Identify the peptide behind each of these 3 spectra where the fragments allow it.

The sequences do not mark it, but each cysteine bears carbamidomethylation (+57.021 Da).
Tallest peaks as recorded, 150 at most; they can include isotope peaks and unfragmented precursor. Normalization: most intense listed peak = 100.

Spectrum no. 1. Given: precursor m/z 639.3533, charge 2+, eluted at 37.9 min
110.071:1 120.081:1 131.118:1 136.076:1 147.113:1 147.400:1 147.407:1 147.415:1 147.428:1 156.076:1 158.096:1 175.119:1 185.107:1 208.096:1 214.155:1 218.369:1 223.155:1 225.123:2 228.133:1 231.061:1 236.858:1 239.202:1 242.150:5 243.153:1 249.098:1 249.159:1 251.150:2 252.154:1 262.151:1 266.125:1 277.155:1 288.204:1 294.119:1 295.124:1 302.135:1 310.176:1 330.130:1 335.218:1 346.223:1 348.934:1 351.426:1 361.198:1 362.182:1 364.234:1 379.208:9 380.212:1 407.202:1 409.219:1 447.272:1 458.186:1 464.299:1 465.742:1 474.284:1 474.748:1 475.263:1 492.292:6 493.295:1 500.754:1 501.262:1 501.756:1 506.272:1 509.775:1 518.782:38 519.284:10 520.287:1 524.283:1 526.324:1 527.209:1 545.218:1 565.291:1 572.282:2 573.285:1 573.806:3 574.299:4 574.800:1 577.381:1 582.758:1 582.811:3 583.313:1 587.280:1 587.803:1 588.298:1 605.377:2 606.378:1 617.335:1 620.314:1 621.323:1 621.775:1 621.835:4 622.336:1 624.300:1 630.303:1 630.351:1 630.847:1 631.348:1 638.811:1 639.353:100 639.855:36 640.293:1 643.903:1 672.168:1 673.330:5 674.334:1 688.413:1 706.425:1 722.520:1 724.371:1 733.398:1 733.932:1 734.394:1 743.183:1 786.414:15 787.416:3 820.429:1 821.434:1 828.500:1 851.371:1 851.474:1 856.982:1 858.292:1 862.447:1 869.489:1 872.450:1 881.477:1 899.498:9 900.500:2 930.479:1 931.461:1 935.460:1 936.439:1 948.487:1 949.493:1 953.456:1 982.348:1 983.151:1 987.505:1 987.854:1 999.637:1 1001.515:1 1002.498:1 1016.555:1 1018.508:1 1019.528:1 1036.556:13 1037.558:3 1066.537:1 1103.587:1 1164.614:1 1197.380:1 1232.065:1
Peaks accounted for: 175.119 [y1], 262.151 [y2], 409.219 [y3], 572.282 [y4], 673.330 [y5], 786.414 [y6], 899.498 [y7], 1036.556 [y8], 518.782 [y8++], 1164.614 [y9], 582.811 [y9++], 242.150 [b2], 379.208 [b3], 492.292 [b4], 605.377 [b5], 706.425 [b6], 869.489 [b7], 1016.555 [b8], 1103.587 [b9], 1019.528 [y8-NH3], 509.775 [y8-H2O++], 573.806 [y9-H2O++], 574.299 [y9-NH3++], 225.123 [b2-NH3], 361.198 [b3-H2O], 362.182 [b3-NH3], 474.284 [b4-H2O], 475.263 [b4-NH3], 688.413 [b6-H2O], 851.474 [b7-H2O], 214.155 [a2], 464.299 [a4], 577.381 [a5], 630.351 [precursor-H2O++], 639.353 [precursor++], 223.155 [int HI-CO], 251.150 [int HI], 266.125 [int QH], 364.234 [int HIL], 110.071 [immonium H], 120.081 [immonium F], 136.076 [immonium Y], 243.153 [b2 isotope], 252.154 [int HI isotope], 380.212 [b3 isotope], 493.295 [b4 isotope], 519.284 [y8++ isotope], 573.285 [y4 isotope], 574.800 [y9-NH3++ isotope], 583.313 [y9++ isotope], 606.378 [b5 isotope], 630.847 [precursor-H2O++ isotope], 631.348 [precursor-H2O++ 2nd isotope], 639.855 [precursor++ isotope], 674.334 [y5 isotope], 787.416 [y6 isotope], 900.500 [y7 isotope], 1037.558 [y8 isotope]
Interpretation: IQHILTYFSR
Confidence in the match: very high
Calculated mass: 1276.6928 Da
Mass error: -0.6 ppm
Bond coverage: 9 of 9

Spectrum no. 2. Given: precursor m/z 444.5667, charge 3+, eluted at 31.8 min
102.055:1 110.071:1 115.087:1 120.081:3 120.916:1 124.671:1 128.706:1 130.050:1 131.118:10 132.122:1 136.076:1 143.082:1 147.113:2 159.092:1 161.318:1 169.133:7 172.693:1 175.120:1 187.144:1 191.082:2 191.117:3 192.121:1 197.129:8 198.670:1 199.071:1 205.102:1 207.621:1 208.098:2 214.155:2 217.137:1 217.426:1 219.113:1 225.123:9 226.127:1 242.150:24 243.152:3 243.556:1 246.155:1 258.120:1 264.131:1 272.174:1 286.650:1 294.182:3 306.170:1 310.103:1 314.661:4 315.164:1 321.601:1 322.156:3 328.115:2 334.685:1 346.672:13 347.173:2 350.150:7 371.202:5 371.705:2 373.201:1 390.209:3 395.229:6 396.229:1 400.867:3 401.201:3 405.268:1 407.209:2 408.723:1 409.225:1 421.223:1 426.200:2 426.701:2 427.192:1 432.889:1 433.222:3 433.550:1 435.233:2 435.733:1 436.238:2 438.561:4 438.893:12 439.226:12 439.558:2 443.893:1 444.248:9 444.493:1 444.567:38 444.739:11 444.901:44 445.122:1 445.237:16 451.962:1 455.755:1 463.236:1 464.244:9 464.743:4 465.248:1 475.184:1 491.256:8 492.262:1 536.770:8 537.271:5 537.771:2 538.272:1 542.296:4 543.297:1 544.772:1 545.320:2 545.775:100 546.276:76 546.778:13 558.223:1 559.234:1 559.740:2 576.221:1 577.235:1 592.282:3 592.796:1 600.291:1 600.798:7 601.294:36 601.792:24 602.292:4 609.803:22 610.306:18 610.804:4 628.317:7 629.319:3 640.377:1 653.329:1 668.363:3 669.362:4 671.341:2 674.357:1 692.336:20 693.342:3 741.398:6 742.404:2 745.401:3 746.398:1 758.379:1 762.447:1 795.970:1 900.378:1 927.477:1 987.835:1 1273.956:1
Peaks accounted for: 175.120 [y1], 390.209 [y3], 491.256 [y4], 628.317 [y5], 314.661 [y5++], 741.398 [y6], 371.202 [y6++], 927.477 [y7], 464.244 [y7++], 545.775 [y8++], 609.803 [y9++], 242.150 [b2], 421.223 [b6++], 536.770 [y8-H2O++], 600.798 [y9-H2O++], 601.294 [y9-NH3++], 225.123 [b2-NH3], 463.236 [b7-NH3++], 214.155 [a2], 438.561 [precursor-H2O+++], 438.893 [precursor-NH3+++], 444.567 [precursor+++], 322.156 [int YW-CO], 350.150 [int YW], 439.226 [int LHTS], 538.272 [int WLHT], 600.291 [int YWLH], 110.071 [immonium H], 136.076 [immonium Y], 159.092 [immonium W], 226.127 [b2-NH3 isotope], 243.152 [b2 isotope], 315.164 [y5++ isotope], 371.705 [y6++ isotope], 444.901 [precursor+++ isotope], 445.237 [precursor+++ 2nd isotope], 464.743 [y7++ isotope], 465.248 [y7++ 2nd isotope], 492.262 [y4 isotope], 537.271 [y8-H2O++ isotope], 537.771 [y8-H2O++ 2nd isotope], 546.276 [y8++ isotope], 546.778 [y8++ 2nd isotope], 601.792 [y9-NH3++ isotope], 602.292 [y9-NH3++ 2nd isotope], 610.306 [y9++ isotope], 610.804 [y9++ 2nd isotope], 629.319 [y5 isotope], 742.404 [y6 isotope]
Interpretation: LQYWLHTSQR
Confidence in the match: very high
Calculated mass: 1330.6782 Da
Mass error: +0.0 ppm
Bond coverage: 8 of 9

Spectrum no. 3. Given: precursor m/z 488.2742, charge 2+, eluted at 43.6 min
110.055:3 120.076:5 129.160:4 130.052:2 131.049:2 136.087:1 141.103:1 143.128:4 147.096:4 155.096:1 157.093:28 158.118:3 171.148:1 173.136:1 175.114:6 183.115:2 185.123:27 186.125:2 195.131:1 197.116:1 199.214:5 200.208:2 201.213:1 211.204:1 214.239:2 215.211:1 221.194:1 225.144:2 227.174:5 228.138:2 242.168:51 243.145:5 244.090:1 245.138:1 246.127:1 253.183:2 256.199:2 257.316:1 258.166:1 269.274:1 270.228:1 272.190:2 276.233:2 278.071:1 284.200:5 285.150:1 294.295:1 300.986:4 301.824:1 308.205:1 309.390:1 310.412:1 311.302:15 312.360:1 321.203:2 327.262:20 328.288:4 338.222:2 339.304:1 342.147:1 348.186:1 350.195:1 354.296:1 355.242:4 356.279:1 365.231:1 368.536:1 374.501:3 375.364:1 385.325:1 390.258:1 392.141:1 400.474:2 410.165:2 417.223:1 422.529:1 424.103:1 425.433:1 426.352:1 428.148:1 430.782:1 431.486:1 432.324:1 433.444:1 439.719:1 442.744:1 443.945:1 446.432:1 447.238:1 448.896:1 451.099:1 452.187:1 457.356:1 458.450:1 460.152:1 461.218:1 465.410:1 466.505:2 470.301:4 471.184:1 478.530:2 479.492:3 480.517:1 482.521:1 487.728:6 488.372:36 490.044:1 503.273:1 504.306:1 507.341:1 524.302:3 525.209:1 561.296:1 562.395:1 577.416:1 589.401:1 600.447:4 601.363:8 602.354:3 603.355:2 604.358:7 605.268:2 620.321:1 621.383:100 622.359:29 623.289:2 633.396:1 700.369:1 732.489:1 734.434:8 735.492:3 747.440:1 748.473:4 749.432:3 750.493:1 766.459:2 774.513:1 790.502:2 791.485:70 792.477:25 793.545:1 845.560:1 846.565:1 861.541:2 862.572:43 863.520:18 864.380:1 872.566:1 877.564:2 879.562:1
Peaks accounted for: no ion series assigned
Interpretation: IAGLPWYR
Confidence in the match: low

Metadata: Conditions of this sample: run type: standard. The peptide ions were fragmented by HCD. Source: synthetic peptides.